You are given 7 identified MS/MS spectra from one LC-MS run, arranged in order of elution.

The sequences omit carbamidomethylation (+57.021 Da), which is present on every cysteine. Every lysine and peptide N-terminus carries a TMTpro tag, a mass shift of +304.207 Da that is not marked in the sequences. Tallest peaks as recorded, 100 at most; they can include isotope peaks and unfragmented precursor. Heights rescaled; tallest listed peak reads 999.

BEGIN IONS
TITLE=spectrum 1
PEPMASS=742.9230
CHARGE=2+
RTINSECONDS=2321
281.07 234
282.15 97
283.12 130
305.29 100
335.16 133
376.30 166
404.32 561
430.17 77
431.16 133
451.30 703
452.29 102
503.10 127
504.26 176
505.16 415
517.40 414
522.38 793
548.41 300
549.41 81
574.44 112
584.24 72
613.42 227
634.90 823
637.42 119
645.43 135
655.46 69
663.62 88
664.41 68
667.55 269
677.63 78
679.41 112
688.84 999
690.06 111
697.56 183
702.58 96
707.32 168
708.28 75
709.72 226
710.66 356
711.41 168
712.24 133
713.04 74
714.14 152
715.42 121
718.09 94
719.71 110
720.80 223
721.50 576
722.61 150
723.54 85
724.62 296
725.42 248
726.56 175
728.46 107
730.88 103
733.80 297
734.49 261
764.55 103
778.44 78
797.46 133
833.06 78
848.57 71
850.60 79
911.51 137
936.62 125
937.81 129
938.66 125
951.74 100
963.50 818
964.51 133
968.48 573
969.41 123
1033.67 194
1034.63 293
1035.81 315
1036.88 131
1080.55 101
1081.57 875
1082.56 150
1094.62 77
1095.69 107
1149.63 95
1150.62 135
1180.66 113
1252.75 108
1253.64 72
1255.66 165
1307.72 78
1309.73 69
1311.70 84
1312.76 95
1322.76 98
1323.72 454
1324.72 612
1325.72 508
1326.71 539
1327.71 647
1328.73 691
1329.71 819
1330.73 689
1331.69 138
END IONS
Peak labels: 376.30 a1, 404.32 b1, 451.30 y1, 452.29 y1+i, 517.40 b2, 522.38 y2, 574.44 b3, 637.42 y3, 733.80 p-H2O²⁺, 797.46 y4, 848.57 b5, 911.51 y5, 963.50 b6, 964.51 b6+i, 968.48 y6, 969.41 y6+i, 1034.63 b7, 1081.57 y7, 1082.56 y7+i
Best match: VIGNCDAK (prob. 0.99)
Explained intensity: 28%
Taxon: Homo sapiens
Neutral mass: 1483.831 Da
Order not shown by the fragments: none

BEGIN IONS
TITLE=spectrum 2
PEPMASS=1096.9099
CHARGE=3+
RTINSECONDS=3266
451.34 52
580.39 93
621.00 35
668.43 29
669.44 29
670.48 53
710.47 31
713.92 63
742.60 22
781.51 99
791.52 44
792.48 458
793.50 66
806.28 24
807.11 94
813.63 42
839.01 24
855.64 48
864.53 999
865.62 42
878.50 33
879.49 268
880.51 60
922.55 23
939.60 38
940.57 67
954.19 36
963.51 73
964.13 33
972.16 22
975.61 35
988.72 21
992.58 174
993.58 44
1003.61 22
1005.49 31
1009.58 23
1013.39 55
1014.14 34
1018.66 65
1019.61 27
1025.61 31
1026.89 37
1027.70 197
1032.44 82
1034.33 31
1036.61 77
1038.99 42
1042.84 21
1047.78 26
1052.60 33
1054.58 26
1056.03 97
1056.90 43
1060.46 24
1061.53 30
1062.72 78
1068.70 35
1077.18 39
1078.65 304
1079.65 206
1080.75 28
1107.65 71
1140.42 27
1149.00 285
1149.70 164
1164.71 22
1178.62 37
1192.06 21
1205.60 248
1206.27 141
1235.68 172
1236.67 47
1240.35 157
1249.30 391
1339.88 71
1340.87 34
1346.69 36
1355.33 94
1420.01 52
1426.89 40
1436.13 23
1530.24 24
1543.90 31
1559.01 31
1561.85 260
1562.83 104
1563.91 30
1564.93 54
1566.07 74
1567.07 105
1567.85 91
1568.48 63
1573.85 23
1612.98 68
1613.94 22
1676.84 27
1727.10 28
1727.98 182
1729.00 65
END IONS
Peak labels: 451.34 y1, 580.39 y2, 670.48 b6²⁺, 781.51 y12²⁺, 792.48 y4, 793.50 y4+i, 807.11 b9²⁺, 839.01 y13²⁺, 864.53 b10²⁺, 879.49 y5, 880.51 y5+i, 963.51 b12²⁺, 992.58 y6, 993.58 y6+i, 1027.70 b13²⁺, 1056.03 b14²⁺, 1062.72 b4-H2O, 1107.65 y7, 1149.00 b16²⁺, 1178.62 y8, 1205.60 b17²⁺, 1235.68 y9, 1236.67 y9+i, 1240.35 b18-H2O²⁺, 1249.30 b18²⁺, 1339.88 b6, 1340.87 b6+i, 1355.33 b20²⁺, 1426.89 b7, 1561.85 y12, 1562.83 y12+i, 1612.98 b9, 1613.94 b9+i, 1676.84 y13, 1727.98 b10, 1729.00 b10+i
Best match: LKETCVSGEDPTQGADLSPDEK (prob. 0.99)
Explained intensity: 63%
Taxon: Homo sapiens
Neutral mass: 3287.708 Da
Order not shown by the fragments: L1-V6, G8-E9, P11-T12, P19-D20

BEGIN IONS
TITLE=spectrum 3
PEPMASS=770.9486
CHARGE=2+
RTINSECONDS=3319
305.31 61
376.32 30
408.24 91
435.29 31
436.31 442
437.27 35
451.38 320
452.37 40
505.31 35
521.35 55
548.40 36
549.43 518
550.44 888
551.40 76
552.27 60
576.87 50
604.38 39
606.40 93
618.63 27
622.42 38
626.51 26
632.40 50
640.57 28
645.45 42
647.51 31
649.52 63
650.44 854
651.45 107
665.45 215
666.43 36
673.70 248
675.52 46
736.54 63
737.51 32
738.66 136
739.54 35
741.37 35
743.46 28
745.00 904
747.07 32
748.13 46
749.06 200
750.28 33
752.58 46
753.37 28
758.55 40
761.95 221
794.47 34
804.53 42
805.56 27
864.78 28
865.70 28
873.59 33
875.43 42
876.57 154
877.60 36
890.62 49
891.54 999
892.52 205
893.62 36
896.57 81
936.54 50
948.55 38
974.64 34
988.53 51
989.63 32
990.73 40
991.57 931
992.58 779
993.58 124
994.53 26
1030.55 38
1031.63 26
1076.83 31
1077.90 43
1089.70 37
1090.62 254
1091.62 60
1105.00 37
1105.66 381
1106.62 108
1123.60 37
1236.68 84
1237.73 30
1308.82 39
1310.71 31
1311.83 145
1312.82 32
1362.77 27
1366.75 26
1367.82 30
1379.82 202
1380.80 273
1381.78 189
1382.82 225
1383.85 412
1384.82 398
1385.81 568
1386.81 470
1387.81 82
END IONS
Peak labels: 408.24 a1, 436.31 b1, 437.27 b1+i, 451.38 y1, 452.37 y1+i, 521.35 a2, 549.43 b2, 550.44 y2, 551.40 y2+i, 622.42 a3, 632.40 b3-H2O, 647.51 y3-H2O, 650.44 b3, 651.45 b3+i, 665.45 y3, 666.43 y3+i, 761.95 p-H2O²⁺, 794.47 y4, 873.59 y5-H2O, 876.57 b5, 877.60 b5+i, 891.54 y5, 892.52 y5+i, 974.64 y6-H2O, 991.57 b6, 992.58 y6, 993.58 y6+i, 1090.62 b7, 1091.62 b7+i, 1105.66 y7, 1106.62 y7+i
Best match: MITPEDVK (prob. 0.99)
Explained intensity: 55%
Taxon: Homo sapiens
Neutral mass: 1539.883 Da
Order not shown by the fragments: none

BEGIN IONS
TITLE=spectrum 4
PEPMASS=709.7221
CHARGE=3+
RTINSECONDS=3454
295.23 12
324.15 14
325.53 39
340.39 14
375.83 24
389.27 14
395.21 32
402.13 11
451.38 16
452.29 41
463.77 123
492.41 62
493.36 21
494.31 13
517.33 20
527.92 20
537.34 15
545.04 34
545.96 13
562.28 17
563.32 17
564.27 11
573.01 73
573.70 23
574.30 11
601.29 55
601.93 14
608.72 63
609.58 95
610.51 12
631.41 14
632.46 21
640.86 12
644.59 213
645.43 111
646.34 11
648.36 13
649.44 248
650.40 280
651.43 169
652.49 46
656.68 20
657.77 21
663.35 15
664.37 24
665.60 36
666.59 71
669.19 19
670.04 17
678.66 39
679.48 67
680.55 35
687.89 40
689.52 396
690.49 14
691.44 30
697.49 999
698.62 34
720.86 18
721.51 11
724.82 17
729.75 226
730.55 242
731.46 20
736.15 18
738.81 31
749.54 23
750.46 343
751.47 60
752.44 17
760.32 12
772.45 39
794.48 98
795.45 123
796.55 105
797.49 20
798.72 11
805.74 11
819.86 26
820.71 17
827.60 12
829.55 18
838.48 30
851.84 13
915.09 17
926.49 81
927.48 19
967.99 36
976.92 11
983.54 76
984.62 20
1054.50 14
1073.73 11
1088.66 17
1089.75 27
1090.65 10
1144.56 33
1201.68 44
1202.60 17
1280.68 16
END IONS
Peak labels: 463.77 y9²⁺, 492.41 y10²⁺, 601.29 b9²⁺, 679.48 b3, 680.55 b3+i, 689.52 y14²⁺, 750.46 b4, 751.47 b4+i, 772.45 y7, 926.49 y9, 927.48 y9+i, 983.54 y10, 984.62 y10+i, 1144.56 b8, 1201.68 b9, 1202.60 b9+i
Best match: VQFAPPEAGPGPSAQTIR (prob. 0.99)
Explained intensity: 25%
Taxon: Homo sapiens
Neutral mass: 2126.144 Da
Order not shown by the fragments: V1-F3, P5-A8, P10-G11, P12-R18

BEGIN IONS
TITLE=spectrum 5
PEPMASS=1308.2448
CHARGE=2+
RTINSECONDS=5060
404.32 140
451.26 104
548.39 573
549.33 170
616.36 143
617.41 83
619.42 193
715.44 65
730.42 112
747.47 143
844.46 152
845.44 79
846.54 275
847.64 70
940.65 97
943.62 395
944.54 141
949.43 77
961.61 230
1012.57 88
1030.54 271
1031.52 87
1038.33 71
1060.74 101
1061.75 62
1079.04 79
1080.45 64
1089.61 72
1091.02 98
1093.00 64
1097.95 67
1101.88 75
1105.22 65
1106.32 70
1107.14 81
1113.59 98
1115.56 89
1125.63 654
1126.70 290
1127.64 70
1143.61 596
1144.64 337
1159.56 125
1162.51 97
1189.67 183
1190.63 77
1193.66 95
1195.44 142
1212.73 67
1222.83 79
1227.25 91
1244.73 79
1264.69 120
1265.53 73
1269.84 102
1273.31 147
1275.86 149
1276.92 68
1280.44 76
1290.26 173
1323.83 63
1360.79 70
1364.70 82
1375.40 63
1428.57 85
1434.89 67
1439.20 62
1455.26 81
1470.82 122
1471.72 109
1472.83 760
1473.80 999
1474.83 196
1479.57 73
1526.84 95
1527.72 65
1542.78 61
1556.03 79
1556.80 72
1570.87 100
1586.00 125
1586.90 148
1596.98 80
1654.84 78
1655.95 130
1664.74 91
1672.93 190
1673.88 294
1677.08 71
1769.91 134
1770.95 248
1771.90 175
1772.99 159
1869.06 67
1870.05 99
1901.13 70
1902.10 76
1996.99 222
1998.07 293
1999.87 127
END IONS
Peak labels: 404.32 b1, 451.26 y1, 548.39 y2, 549.33 y2+i, 616.36 b3, 619.42 y3, 715.44 b4, 730.42 y4-NH3, 747.47 y4, 844.46 b5, 845.44 b5+i, 846.54 y5, 847.64 y5+i, 943.62 b6, 961.61 y6, 1012.57 b7-H2O, 1030.54 b7, 1031.52 b7+i, 1060.74 y7, 1061.75 y7+i, 1125.63 b8-H2O, 1126.70 b8-H2O+i, 1143.61 b8, 1144.64 b8+i, 1189.67 y8, 1190.63 y8+i, 1212.73 a9, 1222.83 b9-H2O, 1472.83 y11, 1556.03 b12, 1586.00 y12, 1586.90 y12+i, 1655.95 y13-NH3, 1672.93 y13, 1769.91 b14, 1869.06 b15, 1901.13 y15, 1902.10 y15+i, 1996.99 b16, 1998.07 b16+i
Best match: VPDVEVSLPSVEVDVQAPK (prob. 0.99)
Explained intensity: 54%
Taxon: Homo sapiens
Neutral mass: 2614.475 Da
Order not shown by the fragments: P2-D3, P9-V11

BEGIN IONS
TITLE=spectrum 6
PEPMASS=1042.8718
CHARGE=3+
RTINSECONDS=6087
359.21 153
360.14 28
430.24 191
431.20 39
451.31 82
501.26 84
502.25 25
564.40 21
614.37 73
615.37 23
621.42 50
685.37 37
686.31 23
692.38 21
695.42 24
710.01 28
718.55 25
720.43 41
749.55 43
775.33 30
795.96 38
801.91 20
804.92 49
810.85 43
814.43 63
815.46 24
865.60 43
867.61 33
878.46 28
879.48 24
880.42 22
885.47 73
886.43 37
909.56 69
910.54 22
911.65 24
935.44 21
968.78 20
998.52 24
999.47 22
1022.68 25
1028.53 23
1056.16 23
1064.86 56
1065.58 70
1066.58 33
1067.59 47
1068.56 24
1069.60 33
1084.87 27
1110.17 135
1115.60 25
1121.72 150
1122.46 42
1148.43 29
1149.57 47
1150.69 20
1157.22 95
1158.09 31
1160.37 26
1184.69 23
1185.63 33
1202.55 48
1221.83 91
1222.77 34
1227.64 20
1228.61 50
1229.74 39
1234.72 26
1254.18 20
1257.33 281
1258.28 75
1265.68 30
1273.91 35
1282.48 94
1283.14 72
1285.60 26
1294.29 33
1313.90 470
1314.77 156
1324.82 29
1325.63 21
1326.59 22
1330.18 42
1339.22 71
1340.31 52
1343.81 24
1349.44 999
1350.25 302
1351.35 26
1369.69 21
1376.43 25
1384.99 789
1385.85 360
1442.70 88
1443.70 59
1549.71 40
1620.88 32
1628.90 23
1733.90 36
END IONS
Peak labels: 359.21 y3, 360.14 y3+i, 430.24 y4, 431.20 y4+i, 501.26 y5, 502.25 y5+i, 614.37 y6, 615.37 y6+i, 695.42 b4, 865.60 b6, 885.47 y9, 886.43 y9+i, 998.52 y10, 1028.53 b7, 1069.60 y11, 1115.60 b8, 1121.72 b19²⁺, 1157.22 b20²⁺, 1221.83 b21²⁺, 1228.61 b9, 1229.74 b9+i, 1257.33 b22²⁺, 1313.90 b23²⁺, 1343.81 b10, 1349.44 b24²⁺, 1369.69 y14, 1384.99 b25²⁺, 1442.70 b11, 1443.70 b11+i, 1628.90 b13
Best match: ATFAGLYSLDVGEEGDQAIAEALAAPSR (prob. 0.90)
Explained intensity: 55%
Taxon: Homo sapiens
Neutral mass: 3125.594 Da
Order not shown by the fragments: A1-A4, G5-L6, G12-E13, G15-Q17, P26-R28

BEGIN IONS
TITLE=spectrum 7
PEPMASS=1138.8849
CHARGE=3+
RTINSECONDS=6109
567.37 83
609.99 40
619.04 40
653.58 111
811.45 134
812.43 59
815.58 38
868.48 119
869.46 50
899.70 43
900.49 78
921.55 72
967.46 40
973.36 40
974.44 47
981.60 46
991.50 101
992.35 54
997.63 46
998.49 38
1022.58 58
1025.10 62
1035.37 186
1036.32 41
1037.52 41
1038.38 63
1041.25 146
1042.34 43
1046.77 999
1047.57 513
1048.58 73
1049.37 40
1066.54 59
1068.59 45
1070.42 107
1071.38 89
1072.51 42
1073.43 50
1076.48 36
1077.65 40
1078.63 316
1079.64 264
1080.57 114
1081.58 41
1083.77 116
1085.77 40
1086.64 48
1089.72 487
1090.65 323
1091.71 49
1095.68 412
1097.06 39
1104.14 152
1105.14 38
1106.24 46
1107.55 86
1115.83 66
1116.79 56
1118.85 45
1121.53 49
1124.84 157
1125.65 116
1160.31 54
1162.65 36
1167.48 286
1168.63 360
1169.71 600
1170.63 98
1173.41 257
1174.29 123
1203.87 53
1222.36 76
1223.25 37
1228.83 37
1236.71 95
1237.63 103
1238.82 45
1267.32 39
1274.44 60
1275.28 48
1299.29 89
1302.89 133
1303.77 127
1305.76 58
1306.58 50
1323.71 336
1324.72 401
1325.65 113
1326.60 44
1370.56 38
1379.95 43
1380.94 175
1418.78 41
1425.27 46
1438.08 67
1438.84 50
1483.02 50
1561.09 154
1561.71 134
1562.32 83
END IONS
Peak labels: 567.37 b2, 811.45 b4, 812.43 b4+i, 815.58 y14²⁺, 868.48 b5, 869.46 b5+i, 973.36 y8, 1046.77 y19²⁺, 1070.42 y9, 1071.38 y9+i, 1078.63 b7, 1079.64 b7+i, 1089.72 y20²⁺, 1124.84 b19²⁺, 1167.48 y10, 1173.41 b20²⁺, 1236.71 b9, 1302.89 y25²⁺, 1323.71 b10, 1561.09 b27²⁺
Best match: FDPFGPIGTSPPGPNPDHLPPPGYDDMYL (prob. 0.99)
Explained intensity: 36%
Taxon: Homo sapiens
Neutral mass: 3413.633 Da
Order not shown by the fragments: F1-D2, P3-F4, P6-I7, G8-T9, P11-N15, P16-L19, P22-M27, Y28-L29

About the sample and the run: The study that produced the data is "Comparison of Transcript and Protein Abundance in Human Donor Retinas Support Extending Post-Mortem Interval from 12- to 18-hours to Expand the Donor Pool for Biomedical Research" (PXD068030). Organism: Homo sapiens. Retina punches were lysed in SDS/TEAB by bead beating and sonication, then S-Trap trypsin digested and TMTpro 16-plex labelled. The mixture was split into 20 online high-pH fractions, then run on low-pH 140-min RP LC on an Orbitrap Eclipse with SPS-MS3. Sample details: material: retina (macular punch inferior to fovea); mixed in multiplex: post-mortem interval 12 h and 18 h, 7 donors; fraction: high pH fraction 26% acetonitrile. Proteins were subjected to digestion with trypsin. For these measurements the instrument was Orbitrap Eclipse and fragmentation was done by CID. Fragments were measured at unit resolution, so match them within 0.5 m/z.